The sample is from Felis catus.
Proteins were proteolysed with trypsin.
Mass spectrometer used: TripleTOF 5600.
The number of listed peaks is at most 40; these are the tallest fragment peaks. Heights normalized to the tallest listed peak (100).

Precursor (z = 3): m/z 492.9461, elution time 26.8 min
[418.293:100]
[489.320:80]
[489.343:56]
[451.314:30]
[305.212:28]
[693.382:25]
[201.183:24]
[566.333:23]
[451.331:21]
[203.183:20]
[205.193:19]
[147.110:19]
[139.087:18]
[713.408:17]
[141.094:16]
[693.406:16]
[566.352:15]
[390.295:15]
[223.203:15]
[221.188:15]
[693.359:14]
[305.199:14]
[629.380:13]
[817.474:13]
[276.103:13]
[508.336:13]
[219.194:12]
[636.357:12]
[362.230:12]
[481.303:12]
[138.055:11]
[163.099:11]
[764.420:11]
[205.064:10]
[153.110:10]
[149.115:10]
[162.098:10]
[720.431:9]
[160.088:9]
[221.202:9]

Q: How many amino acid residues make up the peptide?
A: Residues: 8.

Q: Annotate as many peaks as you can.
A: 451.314 -> y1 +K(itraq8), 566.352 -> y2 +D, 713.408 -> y3 +F, 418.293 -> b1 +(itraq8)-I, 489.320 -> b2 +A, 636.357 -> b3 +M(ox), 693.382 -> b4 +G, 764.420 -> b5 +A, 390.295 -> a1, 305.212 -> intact tag

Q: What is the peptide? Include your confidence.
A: (itraq8)-IAM(ox)GAFDK(itraq8)
Confidence in the match: very strong

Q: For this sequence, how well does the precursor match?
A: Computed m/z 492.9495, giving -7.0 ppm error.

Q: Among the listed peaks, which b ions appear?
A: b1, b2, b3, b4 and b5.